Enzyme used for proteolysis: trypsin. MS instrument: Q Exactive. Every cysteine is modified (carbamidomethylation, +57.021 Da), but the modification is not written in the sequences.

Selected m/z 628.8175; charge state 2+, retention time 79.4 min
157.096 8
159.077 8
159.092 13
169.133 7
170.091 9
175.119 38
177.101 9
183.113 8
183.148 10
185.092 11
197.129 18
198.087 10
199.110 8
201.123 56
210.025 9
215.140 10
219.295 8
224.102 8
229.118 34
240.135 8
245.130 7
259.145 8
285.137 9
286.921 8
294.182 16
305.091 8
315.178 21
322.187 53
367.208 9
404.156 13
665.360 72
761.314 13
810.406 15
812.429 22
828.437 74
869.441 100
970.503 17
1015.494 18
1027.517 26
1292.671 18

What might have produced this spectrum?
#1 AGTGTGFTLEFR (prob. 0.99)

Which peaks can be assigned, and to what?
y7 at 869.441, y5 at 665.360, y2 at 322.187, y1 at 175.119, y9 at 1027.517, y6 at 812.429, int TL-H2O at 197.129, y8 at 970.503, int TL at 215.140, int GT at 159.077

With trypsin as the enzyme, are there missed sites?
No, none.

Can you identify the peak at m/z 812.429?
m/z 812.429 represents y6, namely the last 6 residues (FTLEFR), charge 1+.

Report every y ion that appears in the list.
y1, y2, y5, y6, y7, y8 and y9.

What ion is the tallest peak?
m/z 869.441 is identified as y7, representing the last 7 residues (GFTLEFR), charge 1+.